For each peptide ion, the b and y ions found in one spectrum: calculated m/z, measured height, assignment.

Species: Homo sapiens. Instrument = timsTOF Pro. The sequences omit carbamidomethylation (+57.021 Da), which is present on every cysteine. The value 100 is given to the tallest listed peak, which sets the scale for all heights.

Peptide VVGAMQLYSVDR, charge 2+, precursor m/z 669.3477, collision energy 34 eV
[256.166,66] <b3>
[327.203,48] <b4>
[389.214,44] <y3>
[476.246,63] <y4>
[586.302,54] <b6>
[639.310,72] <y5>
[699.386,20] <b7>
[752.394,100] <y6>
[862.449,86] <b8>
[880.452,55] <y7>
[1011.493,73] <y8>
[1082.530,21] <y9>
[1139.551,46] <y10>
[1238.620,32] <y11>

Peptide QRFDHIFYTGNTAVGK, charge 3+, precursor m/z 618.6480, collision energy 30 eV
[204.134,33] <y2>
[303.203,14] <y3>
[342.664,34] <b5²⁺>
[374.240,17] <y4>
[399.206,37] <b6²⁺>
[432.235,40] <b3>
[472.741,25] <b7²⁺>
[475.287,19] <y5>
[547.262,17] <b4>
[554.272,33] <b8²⁺>
[589.330,25] <y6>
[604.796,50] <b9²⁺>
[633.307,24] <b10²⁺>
[646.352,6] <y7>
[684.321,100] <b5>
[740.852,20] <b12²⁺>
[747.400,26] <y8>
[776.371,24] <b13²⁺>
[785.388,43] <y14²⁺>
[797.405,7] <b6>
[825.905,40] <b14²⁺>
[854.416,15] <b15²⁺>
[910.463,14] <y9>
[1057.531,35] <y10>
[1107.537,24] <b8>

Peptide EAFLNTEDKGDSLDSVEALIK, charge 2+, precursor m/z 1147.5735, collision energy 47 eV
[260.197,70] <y2>
[348.155,87] <b3>
[373.281,66] <y3>
[444.318,50] <y4>
[461.239,54] <b4>
[573.361,47] <y5>
[575.282,100] <b5>
[676.330,44] <b6>
[759.461,49] <y7>
[874.488,61] <y8>
[920.400,35] <b8>
[1048.495,81] <b9>
[1074.604,31] <y10>
[1105.516,24] <b10>
[1220.543,13] <b11>
[1246.652,36] <y12>
[1489.774,12] <y14>